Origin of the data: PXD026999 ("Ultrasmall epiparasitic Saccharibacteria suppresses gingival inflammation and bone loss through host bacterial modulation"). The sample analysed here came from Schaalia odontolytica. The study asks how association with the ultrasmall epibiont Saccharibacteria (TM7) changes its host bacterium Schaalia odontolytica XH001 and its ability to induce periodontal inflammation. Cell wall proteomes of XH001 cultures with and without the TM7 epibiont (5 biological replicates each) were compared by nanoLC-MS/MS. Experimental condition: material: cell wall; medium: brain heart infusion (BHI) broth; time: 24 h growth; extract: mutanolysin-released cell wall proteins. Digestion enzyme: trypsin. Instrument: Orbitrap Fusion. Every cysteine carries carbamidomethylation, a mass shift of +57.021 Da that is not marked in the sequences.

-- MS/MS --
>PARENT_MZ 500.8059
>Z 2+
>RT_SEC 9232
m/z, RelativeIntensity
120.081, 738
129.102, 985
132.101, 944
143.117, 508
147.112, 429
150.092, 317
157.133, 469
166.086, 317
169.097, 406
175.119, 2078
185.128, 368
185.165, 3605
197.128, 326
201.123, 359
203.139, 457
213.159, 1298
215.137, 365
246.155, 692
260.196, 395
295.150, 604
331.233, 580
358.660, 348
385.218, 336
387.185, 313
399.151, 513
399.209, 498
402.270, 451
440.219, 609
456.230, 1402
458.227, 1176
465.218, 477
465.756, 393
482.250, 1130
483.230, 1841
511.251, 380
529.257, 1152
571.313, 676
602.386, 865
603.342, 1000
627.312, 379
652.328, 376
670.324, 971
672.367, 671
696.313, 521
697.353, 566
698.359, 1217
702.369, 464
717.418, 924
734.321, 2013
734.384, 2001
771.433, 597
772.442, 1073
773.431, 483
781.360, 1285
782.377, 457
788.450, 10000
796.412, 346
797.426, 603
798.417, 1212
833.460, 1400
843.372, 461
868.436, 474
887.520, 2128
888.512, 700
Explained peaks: {"y1": 147.112, "y2": 260.196, "y3": 331.233, "y4": 402.270, "y6": 602.386, "y7": 717.418, "y8": 788.450, "y9": 887.520, "b2": 213.159, "y1-H2O": 129.102, "a2": 185.165, "int(ADSL)": 387.185}
Proposed peptides:
#1 IVADSLAAIK, probability 0.99
Elemental formula: C45H81N11O14 | Calculated mass: 999.5964 Da | Precursor mass error: +0.8 ppm | Backbone bonds with an ion: 8 of 9 | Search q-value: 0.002 | Observed mass: 999.597 Da | Termini: one end was not made by the enzyme | Stretches of unproven order: S5-L6